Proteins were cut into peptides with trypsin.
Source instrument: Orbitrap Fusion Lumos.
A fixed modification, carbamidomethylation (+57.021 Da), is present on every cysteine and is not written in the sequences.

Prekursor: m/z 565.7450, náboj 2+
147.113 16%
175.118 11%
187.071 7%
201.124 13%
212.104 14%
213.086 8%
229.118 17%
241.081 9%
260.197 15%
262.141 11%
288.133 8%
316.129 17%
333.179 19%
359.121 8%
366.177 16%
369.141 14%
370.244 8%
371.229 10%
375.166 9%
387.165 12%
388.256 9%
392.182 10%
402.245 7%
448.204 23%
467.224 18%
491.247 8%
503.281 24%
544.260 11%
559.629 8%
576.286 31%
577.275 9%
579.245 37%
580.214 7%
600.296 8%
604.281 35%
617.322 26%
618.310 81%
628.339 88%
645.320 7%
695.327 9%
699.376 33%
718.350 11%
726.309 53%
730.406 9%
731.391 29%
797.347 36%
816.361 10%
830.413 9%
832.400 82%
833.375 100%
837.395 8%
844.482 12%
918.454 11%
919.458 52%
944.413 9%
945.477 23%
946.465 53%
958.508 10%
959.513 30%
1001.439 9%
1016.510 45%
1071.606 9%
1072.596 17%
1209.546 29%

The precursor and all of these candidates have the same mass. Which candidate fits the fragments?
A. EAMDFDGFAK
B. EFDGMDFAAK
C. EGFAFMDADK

The answer is C.

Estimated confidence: 99%
Fragment ions: y1 = 147.113 | y2 = 262.141 | y3 = 333.179 | y4 = 448.204 | y5 = 579.245 | y6 = 726.309 | y7 = 797.347 | y8 = 944.413 | y9 = 1001.439 | b2 = 187.071 | b3-H2O = 316.129 | b4-H2O = 387.165
Looks chimeric with: VEYVPNYMAPEVQR, charge 3, m/z 565.61; its peaks: y1 = 175.118 | b2 = 229.118 | b3 = 392.182 | y3 = 402.245 | b4 = 491.247 | y5 = 628.339 | y6 = 699.376 | y7 = 830.413